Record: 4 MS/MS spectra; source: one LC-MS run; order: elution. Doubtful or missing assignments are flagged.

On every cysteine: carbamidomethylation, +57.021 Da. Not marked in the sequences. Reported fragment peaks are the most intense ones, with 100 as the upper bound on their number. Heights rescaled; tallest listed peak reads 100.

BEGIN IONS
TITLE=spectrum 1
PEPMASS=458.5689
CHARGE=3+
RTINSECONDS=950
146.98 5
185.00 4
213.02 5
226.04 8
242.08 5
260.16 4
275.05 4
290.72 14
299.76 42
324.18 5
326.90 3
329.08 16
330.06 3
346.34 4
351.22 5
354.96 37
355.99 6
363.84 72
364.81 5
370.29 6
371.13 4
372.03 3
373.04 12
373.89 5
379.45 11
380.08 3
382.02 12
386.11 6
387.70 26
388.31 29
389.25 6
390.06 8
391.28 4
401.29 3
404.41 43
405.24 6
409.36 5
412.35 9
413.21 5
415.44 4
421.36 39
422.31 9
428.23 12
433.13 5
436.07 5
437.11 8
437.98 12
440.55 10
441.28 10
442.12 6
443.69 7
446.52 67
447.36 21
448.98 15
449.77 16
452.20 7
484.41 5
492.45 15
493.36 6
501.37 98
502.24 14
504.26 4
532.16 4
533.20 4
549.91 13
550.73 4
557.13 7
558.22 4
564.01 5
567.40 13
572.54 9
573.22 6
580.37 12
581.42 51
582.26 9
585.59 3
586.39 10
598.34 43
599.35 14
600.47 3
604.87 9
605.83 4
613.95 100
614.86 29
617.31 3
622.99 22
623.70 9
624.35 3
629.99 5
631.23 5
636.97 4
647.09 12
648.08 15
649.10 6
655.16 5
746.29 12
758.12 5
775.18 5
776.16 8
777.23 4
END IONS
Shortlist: {"IQLQDEEELEK": "40%", "PDSQSVEENKLK": "25%", "another sequence or form": "35%"}
The evidence is split between these peptides.
Observed mass: 1372.685 Da
Assigned peaks for the leading candidate: 446.52 (y(7)^2); 242.08 (b(2)); 598.34 (b(5)); 299.76 (b(5)^2); 549.91 (b(9)^2); 290.72 (b(5)-H2O^2); 599.35 (b(5) iso1)

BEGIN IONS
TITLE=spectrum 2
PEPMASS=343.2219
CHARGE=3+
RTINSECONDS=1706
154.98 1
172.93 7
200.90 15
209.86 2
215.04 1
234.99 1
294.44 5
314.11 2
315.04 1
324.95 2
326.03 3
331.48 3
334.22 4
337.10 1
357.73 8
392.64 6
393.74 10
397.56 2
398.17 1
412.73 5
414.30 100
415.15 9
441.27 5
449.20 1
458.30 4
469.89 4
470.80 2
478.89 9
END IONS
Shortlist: {"AEILNLVKK": "95%"}
Elemental formula: C47H86N12O13
Monoisotopic mass: 1026.6437 Da
Precursor error: +0.1 ppm
Explained intensity: 64%
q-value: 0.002
Observed mass: 1026.644 Da
Assigned peaks: 357.73 (y(6)^2); 414.30 (y(7)^2); 478.89 (y(8)^2); 200.90 (b(2)); 441.27 (b(8)^2)

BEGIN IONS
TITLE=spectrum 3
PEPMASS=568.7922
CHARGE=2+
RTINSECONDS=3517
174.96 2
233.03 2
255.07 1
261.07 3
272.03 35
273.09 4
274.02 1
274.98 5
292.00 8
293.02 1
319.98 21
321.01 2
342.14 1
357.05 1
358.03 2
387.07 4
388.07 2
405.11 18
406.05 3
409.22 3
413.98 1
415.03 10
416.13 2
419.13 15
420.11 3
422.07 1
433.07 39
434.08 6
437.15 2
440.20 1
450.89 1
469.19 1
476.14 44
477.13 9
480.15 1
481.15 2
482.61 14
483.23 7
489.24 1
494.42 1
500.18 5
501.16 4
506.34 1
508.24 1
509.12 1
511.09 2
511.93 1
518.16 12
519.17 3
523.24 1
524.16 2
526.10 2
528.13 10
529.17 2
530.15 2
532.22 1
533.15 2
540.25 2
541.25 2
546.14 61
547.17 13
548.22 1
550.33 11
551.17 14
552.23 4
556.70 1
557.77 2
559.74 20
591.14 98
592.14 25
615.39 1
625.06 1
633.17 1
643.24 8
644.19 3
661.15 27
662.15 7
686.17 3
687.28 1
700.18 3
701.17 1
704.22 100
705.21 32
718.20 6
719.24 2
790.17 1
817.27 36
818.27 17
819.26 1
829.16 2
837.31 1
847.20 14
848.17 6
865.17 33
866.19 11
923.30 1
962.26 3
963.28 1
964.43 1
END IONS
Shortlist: {"WFVLDAETR": "65%", "another sequence or form": "35%"}
Observed mass: 1135.570 Da
Assigned peaks: 174.96 (y(1)); 476.14 (y(4)); 591.14 (y(5)); 704.22 (y(6)); 433.07 (b(3)); 546.14 (b(4)); 661.15 (b(5)); 962.26 (b(8)); 387.07 (y(3)-H2O); 686.17 (y(6)-H2O); 415.03 (b(3)-H2O); 528.13 (b(4)-H2O); 643.24 (b(5)-H2O); 518.16 (a(4)); 405.11 (y(3) or a(3)); 559.74 (prec-H2O^2); 416.13 (b(3)-H2O iso1); 434.08 (b(3) iso1); 477.13 (y(4) iso1); 547.17 (b(4) iso1); 592.14 (y(5) iso1); 662.15 (b(5) iso1); 687.28 (y(6)-H2O iso1); 705.21 (y(6) iso1); 963.28 (b(8) iso1)

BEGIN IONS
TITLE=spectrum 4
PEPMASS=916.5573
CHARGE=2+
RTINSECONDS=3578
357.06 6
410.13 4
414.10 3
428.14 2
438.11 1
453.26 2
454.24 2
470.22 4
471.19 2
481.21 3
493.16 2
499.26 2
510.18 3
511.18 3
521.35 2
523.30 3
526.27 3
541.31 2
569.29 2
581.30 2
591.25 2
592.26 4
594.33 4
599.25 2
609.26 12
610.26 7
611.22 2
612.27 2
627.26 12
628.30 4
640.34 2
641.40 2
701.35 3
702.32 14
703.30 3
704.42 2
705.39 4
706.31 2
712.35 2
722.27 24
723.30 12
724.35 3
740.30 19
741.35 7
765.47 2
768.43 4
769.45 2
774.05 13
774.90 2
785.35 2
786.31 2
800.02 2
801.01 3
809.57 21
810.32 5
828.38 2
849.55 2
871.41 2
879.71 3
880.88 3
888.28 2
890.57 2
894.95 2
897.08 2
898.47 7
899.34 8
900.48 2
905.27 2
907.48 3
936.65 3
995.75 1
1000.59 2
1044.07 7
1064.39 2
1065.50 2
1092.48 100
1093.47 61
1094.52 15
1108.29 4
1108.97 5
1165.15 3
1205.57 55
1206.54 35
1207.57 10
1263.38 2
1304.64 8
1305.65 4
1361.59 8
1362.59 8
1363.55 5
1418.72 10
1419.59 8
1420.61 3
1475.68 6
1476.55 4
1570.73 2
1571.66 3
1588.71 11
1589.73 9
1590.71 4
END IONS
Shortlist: {"MDALRLPRRPGVLLPK": "99%"}
Elemental formula: C82H146N26O19S
Monoisotopic mass: 1831.0978 Da
Precursor error: +1.2 ppm
Explained intensity: 34%
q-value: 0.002
Observed mass: 1831.100 Da
Assigned peaks: 357.06 (y(3)); 470.22 (y(4)); 701.35 (y(12)^2); 1362.59 (b(12)); 1475.68 (b(13)); 1588.71 (b(14)); 609.26 (y(6)-NH3); 705.39 (y(7)-H2O); 1092.48 (b(9)-NH3); 907.48 (prec-H2O^2); 1093.47 (b(9)-NH3 iso1); 1363.55 (b(12) iso1); 1476.55 (b(13) iso1); 1589.73 (b(14) iso1)

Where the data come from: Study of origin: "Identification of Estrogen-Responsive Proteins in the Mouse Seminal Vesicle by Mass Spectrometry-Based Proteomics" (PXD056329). The sample comes from Mus musculus. Sample details: strain: CD-1; material: seminal vesicle; health: orchidectomized; treatment: vehicle (corn oil); time: 5 days daily injection, 24 h after last dose. The digesting enzyme was trypsin. Spectrometer: LTQ Orbitrap Velos. Fragment m/z values are accurate only to about 0.5.